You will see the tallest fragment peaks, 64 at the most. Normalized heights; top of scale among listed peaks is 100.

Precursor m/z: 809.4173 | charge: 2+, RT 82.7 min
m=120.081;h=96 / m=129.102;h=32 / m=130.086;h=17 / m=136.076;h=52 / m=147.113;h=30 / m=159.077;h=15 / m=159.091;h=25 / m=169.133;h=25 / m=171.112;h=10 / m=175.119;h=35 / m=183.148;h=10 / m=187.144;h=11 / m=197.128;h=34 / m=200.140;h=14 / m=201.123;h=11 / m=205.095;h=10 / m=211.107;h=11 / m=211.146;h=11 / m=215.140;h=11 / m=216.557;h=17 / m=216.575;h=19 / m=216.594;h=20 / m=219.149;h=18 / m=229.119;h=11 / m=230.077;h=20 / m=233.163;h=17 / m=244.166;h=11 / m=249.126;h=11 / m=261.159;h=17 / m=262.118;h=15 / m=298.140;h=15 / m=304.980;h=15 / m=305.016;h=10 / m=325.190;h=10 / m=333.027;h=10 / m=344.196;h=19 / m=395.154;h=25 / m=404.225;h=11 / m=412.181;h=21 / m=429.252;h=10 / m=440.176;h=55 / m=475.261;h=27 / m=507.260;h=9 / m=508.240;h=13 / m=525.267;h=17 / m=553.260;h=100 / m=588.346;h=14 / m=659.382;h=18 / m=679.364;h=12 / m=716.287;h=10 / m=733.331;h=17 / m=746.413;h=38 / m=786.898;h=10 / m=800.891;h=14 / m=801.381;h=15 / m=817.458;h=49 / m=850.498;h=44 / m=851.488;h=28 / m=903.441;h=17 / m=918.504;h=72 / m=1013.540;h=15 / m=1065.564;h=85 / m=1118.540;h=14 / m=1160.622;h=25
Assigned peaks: 175.12 [y1], 404.23 [y3], 475.26 [y4], 588.35 [y5], 659.38 [y6], 746.41 [y7], 817.46 [y8], 918.50 [y9], 1065.56 [y10], 211.11 [b2], 440.18 [b4], 553.26 [b5], 801.38 [b7], 298.14 [a3], 412.18 [a4], 525.27 [a5], 159.08 [internal AS], 230.08 [internal DN], 233.16 [internal LF-CO], 261.16 [internal LF], 120.08 [immonium F]
Proposed peptides: {"[Gln->pyro-Glu]-QVDNLFTASAIAQTR": "very strong"}
Mods: cyclisation to pyroglutamate on the N-terminus; Error: +2.6 ppm; Order taken from the database: Q1-V2, D3-N4, Q13-T14

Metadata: For digestion, trypsin was used. MS instrument: Q Exactive HF-X | fragmentation: HCD.